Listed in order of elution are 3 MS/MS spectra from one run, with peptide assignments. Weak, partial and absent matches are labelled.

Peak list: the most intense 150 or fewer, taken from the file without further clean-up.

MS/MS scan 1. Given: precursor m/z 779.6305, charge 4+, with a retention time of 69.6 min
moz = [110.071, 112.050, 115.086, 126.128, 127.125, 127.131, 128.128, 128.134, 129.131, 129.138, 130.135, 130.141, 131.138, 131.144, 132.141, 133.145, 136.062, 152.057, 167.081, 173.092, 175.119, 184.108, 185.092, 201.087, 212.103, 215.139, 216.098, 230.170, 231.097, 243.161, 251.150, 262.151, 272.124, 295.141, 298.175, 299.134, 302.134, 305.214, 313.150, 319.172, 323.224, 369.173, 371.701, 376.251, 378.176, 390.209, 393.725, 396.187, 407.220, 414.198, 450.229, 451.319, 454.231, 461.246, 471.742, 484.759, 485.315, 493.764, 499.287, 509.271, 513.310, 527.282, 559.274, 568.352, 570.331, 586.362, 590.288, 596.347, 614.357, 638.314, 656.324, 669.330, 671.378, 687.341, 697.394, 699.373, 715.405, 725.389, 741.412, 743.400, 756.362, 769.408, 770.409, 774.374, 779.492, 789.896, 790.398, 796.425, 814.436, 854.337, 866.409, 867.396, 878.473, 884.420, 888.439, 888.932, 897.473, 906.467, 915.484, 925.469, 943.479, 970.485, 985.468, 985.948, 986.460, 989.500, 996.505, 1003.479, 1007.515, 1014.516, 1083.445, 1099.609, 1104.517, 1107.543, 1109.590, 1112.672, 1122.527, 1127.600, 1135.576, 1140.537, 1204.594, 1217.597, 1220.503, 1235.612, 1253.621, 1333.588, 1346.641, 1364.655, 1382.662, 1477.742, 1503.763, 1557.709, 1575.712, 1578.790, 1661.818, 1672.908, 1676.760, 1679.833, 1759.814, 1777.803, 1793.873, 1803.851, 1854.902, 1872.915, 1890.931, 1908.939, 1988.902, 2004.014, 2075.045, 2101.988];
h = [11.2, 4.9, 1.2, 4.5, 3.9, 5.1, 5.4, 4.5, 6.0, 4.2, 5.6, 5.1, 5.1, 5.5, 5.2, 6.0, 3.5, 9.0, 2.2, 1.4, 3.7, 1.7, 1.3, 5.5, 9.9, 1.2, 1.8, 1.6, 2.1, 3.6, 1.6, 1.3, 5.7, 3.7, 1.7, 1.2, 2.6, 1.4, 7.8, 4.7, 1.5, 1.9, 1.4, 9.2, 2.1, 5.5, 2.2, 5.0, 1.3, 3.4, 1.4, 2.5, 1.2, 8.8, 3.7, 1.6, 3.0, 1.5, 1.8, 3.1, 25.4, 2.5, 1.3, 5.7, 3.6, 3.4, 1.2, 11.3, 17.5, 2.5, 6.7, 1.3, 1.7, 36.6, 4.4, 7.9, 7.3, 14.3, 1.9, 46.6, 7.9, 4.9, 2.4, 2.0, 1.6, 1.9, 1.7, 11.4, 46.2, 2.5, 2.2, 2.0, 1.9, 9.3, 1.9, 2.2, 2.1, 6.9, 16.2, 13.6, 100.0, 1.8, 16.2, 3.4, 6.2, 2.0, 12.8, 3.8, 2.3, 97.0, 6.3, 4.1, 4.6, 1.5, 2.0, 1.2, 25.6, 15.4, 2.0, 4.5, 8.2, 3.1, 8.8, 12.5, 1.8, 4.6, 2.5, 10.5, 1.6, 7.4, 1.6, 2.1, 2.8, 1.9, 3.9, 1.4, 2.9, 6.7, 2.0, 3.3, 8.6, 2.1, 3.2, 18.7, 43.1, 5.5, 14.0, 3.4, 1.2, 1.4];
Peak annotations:
  175.119 y1 +R
  262.151 y2 +S
  319.172 y3 +G
  390.209 y4 +A
  461.246 y5 +A
  590.288 y6 +E
  687.341 y7 +P
  854.337 y8 +S(+79.97)
  1083.445 y10 +TQ
  1220.503 y11 +H
  1333.588 y12 +L
  1575.712 y14 +LE
  1676.760 y15 +T
  1777.803 y16 +T
  1988.902 y18 +PN
  2101.988 y19 +L
  376.251 b1 +(+304.21)-A
  513.310 b2 +H
  614.357 b3 +T
  743.400 b4 +E
  814.436 b5 +A
  943.479 b6 +E
  1014.516 b7 +A
  1127.600 b8 +L
  669.330 y7-H2O
  756.362 y8-H3PO4
  884.420 y9-H3PO4
  985.468 y10-H3PO4
  1122.527 y11-H3PO4
  1235.612 y12-H3PO4
  1364.655 y13-H3PO4
  1477.742 y14-H3PO4
  1557.709 y14-H2O
  1578.790 y15-H3PO4
  789.896 y15-H3PO4++
  1679.833 y16-H3PO4
  1759.814 y16-H2O
  1793.873 y17-H3PO4
  1890.931 y18-H3PO4
  985.948 y18-H2O++
  2004.014 y19-H3PO4
  2075.045 y20-H3PO4
  596.347 b3-H2O
  725.389 b4-H2O
  796.425 b5-H2O
  925.469 b6-H2O
  996.505 b7-H2O
  1109.590 b8-H2O
  485.315 a2
  586.362 a3
  715.405 a4
  915.484 a6
  1099.609 a8
  173.092 internal EA-CO
  184.108 internal PN-CO
  201.087 internal EA
  212.103 internal PN
  215.139 internal TL
  216.098 internal NT
  231.097 internal TE
  251.150 internal LH
  272.124 internal AEA
  295.141 internal PNT-H2O
  302.134 internal TEA
  313.150 internal PNT
  369.173 internal PEAA
  414.198 internal PNTT
  527.282 internal PNTTL
  656.324 internal PNTTLE
  110.071 immonium H
  305.214 cleaved tag
  126.128 tag reporter
  127.125 tag reporter
  127.131 tag reporter
  128.128 tag reporter
  128.134 tag reporter
  129.131 tag reporter
  129.138 tag reporter
  130.135 tag reporter
  130.141 tag reporter
  131.138 tag reporter
  131.144 tag reporter
  132.141 tag reporter
  133.145 tag reporter
  790.398 y15-H3PO4++ isotope
Likeliest peptide: (+304.21)-AHTEAEALPNTTLELHTQS(+79.97)PEAAGSR
ID confidence: high, 98%
Precursor error: -0.5 ppm; Species: Rattus norvegicus; Precursor neutral mass: 3114.493 Da

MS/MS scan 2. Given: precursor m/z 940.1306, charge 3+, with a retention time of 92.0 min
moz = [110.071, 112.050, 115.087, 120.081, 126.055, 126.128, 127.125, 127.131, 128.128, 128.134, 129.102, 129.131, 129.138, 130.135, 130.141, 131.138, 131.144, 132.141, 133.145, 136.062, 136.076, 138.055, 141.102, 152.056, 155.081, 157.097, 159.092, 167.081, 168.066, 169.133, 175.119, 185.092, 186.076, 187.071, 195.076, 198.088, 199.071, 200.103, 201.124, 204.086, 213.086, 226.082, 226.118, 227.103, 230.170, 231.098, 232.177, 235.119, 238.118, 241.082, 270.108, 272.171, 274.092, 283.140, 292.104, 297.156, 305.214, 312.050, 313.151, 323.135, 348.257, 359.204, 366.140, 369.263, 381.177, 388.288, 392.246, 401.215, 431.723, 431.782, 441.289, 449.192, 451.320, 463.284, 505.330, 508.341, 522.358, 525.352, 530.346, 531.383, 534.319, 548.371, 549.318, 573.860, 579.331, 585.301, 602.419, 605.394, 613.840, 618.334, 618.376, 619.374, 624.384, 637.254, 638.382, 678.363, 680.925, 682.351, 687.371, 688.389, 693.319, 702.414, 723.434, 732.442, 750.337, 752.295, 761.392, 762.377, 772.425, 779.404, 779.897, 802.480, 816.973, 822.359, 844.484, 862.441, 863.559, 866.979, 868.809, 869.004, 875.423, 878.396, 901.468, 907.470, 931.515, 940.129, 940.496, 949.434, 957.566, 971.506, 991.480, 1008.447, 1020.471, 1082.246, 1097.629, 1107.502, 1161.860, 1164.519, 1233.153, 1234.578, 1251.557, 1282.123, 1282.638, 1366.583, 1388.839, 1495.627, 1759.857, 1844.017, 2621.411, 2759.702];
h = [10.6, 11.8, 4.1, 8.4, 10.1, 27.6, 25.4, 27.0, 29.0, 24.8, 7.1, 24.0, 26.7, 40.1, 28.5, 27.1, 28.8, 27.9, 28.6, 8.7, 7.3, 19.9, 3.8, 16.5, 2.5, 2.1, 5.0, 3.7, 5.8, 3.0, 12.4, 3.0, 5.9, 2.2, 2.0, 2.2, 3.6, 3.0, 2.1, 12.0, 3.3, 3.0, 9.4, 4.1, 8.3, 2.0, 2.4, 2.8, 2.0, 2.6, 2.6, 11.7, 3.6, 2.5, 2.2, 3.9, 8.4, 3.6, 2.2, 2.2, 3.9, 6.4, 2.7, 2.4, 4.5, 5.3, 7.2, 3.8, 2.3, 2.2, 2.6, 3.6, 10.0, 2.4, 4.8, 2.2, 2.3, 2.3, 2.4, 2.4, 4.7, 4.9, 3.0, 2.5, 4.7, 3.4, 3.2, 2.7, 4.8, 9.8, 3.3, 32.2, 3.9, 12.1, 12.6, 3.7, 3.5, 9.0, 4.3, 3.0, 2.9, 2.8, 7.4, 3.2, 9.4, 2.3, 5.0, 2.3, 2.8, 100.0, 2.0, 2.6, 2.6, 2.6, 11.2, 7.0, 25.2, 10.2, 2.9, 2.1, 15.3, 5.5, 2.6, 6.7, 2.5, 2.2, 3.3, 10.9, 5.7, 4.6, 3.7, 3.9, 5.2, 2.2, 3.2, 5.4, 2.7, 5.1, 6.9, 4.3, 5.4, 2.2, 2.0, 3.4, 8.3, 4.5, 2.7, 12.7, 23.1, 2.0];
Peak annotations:
  175.119 y1 +R
  272.171 y2 +P
  359.204 y3 +S
  585.301 y5 +PE
  682.351 y6 +P
  779.404 y7 +P
  369.263 b1++ +(+304.21)-K(+304.21)
  579.331 b5++
  687.371 b7++ +SE
  772.425 b9++ +IG
  761.392 y7-H2O
  762.377 y7-NH3
  862.441 y8-H3PO4
  431.723 y8-H3PO4++
  991.480 y9-H3PO4
  1234.578 y11-H3PO4
  822.359 y14-H2O++
  1759.857 y16-H3PO4
  863.559 b3-H3PO4
  530.346 b5-H3PO4++
  573.860 b6-H3PO4++
  613.840 b6-H2O++
  638.382 b7-H3PO4++
  678.363 b7-H2O++
  1388.839 b8-H3PO4
  723.434 b9-H3PO4++
  971.506 b12-H3PO4++
  907.470 precursor-H3PO4+++
  940.129 precursor+++
  159.092 immonium W
  305.214 cleaved tag
  126.128 tag reporter
  127.125 tag reporter
  127.131 tag reporter
  128.128 tag reporter
  128.134 tag reporter
  129.131 tag reporter
  129.138 tag reporter
  130.135 tag reporter
  130.141 tag reporter
  131.138 tag reporter
  131.144 tag reporter
  132.141 tag reporter
  133.145 tag reporter
Likeliest peptide: (+304.21)-K(+304.21)GS(+79.97)PVSEIGWET(+79.97)PPPESPR
ID confidence: fairly high, 90%
Competing matches: (+304.21)-K(+304.21)GSPVS(+79.97)EIGWET(+79.97)PPPESPR (very low, 5%)
Precursor error: +2.2 ppm; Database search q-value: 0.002; Species: Rattus norvegicus; Precursor neutral mass: 2817.370 Da

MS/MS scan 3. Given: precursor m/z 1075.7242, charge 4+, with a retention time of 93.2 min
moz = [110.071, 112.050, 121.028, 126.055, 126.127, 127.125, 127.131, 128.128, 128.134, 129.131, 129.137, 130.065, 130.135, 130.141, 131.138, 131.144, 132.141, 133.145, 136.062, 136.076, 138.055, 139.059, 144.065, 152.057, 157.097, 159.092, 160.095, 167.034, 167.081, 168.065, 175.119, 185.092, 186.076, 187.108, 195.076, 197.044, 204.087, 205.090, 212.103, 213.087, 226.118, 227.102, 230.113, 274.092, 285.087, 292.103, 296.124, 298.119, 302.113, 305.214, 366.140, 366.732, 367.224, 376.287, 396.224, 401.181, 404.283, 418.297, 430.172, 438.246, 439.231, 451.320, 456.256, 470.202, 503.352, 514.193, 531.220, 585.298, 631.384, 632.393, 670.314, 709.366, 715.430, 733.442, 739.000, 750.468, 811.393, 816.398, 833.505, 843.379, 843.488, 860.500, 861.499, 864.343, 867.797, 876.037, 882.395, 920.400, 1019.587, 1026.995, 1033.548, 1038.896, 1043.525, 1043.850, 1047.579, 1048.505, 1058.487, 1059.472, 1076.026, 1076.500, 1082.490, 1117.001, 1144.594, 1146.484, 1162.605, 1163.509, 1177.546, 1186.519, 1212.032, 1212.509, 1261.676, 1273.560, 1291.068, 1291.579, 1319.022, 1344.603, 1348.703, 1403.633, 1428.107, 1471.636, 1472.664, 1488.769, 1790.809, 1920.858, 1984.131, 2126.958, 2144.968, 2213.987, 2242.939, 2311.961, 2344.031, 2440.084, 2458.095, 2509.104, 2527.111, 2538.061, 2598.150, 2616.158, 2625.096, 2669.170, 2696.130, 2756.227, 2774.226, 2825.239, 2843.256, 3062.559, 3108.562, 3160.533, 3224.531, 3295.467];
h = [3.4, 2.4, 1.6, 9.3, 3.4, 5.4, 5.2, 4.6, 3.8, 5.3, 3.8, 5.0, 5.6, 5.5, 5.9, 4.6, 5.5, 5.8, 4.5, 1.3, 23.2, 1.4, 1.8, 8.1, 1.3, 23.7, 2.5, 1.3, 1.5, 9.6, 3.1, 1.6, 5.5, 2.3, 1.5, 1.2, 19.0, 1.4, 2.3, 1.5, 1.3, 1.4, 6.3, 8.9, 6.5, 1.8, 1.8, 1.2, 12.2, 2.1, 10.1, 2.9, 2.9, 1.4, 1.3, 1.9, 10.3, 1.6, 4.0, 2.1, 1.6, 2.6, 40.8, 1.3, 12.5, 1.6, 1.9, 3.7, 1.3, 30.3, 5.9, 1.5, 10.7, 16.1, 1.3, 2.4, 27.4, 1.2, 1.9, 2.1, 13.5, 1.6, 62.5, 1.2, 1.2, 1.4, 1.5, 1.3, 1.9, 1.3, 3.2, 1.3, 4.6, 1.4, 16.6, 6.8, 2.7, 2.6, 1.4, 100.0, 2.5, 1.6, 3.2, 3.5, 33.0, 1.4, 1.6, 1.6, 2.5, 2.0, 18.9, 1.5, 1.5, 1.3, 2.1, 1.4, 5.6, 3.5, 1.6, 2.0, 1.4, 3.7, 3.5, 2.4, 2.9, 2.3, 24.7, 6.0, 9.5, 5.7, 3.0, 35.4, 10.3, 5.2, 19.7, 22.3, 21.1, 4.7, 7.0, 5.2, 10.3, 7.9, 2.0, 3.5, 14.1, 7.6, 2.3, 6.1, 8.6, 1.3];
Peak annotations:
  175.119 y1 +R
  456.256 y4 +PPS
  585.298 y5 +E
  811.393 y7 +PE
  1146.484 y10 +PAS(+79.97)
  2242.939 y19
  404.283 b1 +(+304.21)-V
  503.352 b2 +V
  632.393 b3 +E
  733.442 b4 +T
  861.499 b5 +Q
  1047.579 b6 +W
  1162.605 b7 +D
  1261.676 b8 +V
  1348.703 b9 +S
  438.246 y4-H2O
  439.231 y4-NH3
  1048.505 y10-H3PO4
  1177.546 y11-H3PO4
  1403.633 y13-H3PO4
  1790.809 y16-H3PO4
  2144.968 y19-H3PO4
  2311.961 y20-H3PO4
  2538.061 y22-H3PO4
  2625.096 y23-H3PO4
  2696.130 y24-H3PO4
  715.430 b4-H2O
  843.488 b5-H2O
  1144.594 b7-H2O
  1488.769 b11-H2O
  3224.531 b27-H3PO4
  376.287 a1
  833.505 a5
  1019.587 a6
  157.097 internal SP-CO
  167.081 internal SP-H2O
  185.092 internal SP
  187.108 internal VS
  212.103 internal TQ-H2O
  226.118 internal PQ
  227.102 internal PE
  230.113 internal TQ
  302.113 internal WD
  401.181 internal WDV
  430.172 internal QWD
  531.220 internal TQWD
  159.092 immonium W
  305.214 cleaved tag
  126.127 tag reporter
  127.125 tag reporter
  127.131 tag reporter
  128.128 tag reporter
  128.134 tag reporter
  129.131 tag reporter
  129.137 tag reporter
  130.135 tag reporter
  130.141 tag reporter
  131.138 tag reporter
  131.144 tag reporter
  132.141 tag reporter
  133.145 tag reporter
  160.095 immonium W isotope
Likeliest peptide: (+304.21)-VVETQWDVSSAASPES(+79.97)PQEC(+57.02)ARPEEPAS(+79.97)PEEPPSR
ID confidence: medium, 70%
Competing matches: (+304.21)-VVETQWDVSSAAS(+79.97)PESPQEC(+57.02)ARPEEPAS(+79.97)PEEPPSR (very low, 25%)
Species: Rattus norvegicus; Precursor neutral mass: 4298.868 Da

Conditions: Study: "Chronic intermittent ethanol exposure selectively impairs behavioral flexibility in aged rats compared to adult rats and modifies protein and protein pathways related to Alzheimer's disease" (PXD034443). The origin of the sample is Rattus norvegicus. Experimental condition: material: hippocampus; time: young adult (8 weeks old at start); extract: phosphopeptide enrichment; tmt mix: ethanol gavage and water gavage rats; fraction: 10. Proteins were subjected to digestion with trypsin. The mass spectrometer used for acquisition was Q Exactive HF.